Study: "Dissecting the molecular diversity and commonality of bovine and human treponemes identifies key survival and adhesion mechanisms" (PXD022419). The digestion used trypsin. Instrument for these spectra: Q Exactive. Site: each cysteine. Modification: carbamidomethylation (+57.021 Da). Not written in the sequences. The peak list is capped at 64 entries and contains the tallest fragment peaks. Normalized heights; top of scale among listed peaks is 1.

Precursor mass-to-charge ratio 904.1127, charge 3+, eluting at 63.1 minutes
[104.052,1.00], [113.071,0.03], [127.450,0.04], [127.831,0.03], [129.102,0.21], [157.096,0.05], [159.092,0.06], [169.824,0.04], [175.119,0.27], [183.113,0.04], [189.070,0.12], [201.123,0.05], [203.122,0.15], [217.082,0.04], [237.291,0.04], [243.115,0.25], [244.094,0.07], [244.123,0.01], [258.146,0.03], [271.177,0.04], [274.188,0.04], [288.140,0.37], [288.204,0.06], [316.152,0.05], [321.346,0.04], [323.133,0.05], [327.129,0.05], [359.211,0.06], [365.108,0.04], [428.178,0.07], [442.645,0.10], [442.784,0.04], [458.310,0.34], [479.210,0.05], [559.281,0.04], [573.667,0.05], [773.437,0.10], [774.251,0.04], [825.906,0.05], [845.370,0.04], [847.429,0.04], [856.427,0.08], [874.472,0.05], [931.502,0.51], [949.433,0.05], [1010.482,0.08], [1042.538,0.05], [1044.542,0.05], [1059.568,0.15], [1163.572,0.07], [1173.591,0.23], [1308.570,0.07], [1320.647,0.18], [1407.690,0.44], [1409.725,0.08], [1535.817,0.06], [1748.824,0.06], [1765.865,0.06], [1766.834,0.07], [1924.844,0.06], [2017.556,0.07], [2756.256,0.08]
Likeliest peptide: VGMVTDAGTIDDKSFNQGTWEGIIR (99%)
Modifications: none
Elemental formula: C117H184N32O40S
Calculated mass: 2709.3068 Da
Matched intensity: 70%
Backbone bonds with an ion: 15 of 24
Protein: ABC transporter substrate-binding protein PnrA-like domain-containing protein (HMPREF9195_00118, A0AA87THL6)
Residues: 38-62
Observed mass: 2709.316 Da
Matched peaks: [(104.052, "immonium M"), (129.102, "a2"), (157.096, "b2"), (159.092, "immonium W"), (175.119, "y1"), (183.113, "int(VT-H2O)"), (189.070, "int(GM)"), (201.123, "int(VT)"), (217.082, "int(TD)"), (244.094, "int(DAG)"), (271.177, "y2-NH3"), (288.140, "b3"), (288.204, "y2"), (316.152, "int(VTD)"), (458.310, "y4"), (773.437, "y6"), (825.906, "y14²⁺"), (874.472, "y7"), (931.502, "y8"), (1010.482, "y18-NH3²⁺"), (1042.538, "y9-NH3"), (1059.568, "y9"), (1173.591, "y10"), (1320.647, "y11"), (1407.690, "y12"), (1535.817, "y13"), (1748.824, "y15-NH3"), (1765.865, "y15")]